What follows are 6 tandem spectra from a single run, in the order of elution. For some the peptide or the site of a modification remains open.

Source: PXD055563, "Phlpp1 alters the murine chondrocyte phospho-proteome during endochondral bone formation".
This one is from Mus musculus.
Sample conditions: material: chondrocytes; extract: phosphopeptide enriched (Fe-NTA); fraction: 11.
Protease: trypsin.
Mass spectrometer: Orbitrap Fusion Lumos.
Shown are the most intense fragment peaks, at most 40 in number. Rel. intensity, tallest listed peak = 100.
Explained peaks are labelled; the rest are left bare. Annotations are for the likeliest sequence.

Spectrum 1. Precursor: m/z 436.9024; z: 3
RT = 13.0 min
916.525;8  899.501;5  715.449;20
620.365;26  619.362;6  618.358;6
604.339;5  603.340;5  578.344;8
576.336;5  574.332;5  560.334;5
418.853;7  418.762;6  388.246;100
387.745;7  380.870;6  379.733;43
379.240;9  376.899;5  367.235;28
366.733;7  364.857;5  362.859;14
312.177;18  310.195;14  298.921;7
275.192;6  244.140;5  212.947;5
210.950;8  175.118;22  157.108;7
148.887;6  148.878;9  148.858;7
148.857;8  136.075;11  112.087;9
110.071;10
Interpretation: unassigned

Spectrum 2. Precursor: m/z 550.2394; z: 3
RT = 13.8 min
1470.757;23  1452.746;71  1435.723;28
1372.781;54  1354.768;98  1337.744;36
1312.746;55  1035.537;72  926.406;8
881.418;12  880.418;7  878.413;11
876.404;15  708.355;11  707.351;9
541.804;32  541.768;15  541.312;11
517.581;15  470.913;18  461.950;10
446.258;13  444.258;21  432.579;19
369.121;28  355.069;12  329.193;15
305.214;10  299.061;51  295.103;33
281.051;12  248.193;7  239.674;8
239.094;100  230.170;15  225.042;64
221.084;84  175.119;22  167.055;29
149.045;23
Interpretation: unassigned

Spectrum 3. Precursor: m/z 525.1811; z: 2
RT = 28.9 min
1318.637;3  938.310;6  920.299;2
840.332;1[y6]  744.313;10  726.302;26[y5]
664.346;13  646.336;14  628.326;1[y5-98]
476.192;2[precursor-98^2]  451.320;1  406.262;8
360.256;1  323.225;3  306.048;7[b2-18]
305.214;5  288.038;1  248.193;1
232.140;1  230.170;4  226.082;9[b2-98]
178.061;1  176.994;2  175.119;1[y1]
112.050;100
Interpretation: (+42.01)-S(+79.97)NS(+79.97)RNNR
How sure: 55%

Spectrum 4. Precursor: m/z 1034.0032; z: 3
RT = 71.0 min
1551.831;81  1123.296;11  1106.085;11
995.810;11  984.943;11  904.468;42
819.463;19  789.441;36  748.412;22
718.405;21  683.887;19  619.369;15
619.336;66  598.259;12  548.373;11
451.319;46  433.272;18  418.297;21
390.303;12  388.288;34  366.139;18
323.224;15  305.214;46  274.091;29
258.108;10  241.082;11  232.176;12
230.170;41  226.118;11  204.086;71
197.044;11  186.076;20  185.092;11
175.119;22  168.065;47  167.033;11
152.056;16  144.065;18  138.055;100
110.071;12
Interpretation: no peptide assigned

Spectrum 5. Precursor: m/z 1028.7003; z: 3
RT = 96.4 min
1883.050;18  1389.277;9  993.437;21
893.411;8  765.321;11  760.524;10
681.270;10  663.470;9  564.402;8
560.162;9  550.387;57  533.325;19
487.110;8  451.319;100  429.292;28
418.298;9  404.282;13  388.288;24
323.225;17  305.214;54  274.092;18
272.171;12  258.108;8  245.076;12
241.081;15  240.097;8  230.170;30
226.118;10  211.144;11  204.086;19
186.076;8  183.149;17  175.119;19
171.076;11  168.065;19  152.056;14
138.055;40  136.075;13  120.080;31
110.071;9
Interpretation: no confident match

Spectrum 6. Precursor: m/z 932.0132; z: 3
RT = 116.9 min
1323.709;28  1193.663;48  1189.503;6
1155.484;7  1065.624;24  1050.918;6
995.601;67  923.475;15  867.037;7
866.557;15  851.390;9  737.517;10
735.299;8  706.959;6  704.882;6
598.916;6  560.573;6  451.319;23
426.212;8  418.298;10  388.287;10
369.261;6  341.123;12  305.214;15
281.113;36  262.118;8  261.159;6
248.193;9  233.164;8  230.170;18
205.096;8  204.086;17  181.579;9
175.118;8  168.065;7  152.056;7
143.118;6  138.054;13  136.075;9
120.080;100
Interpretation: no peptide assigned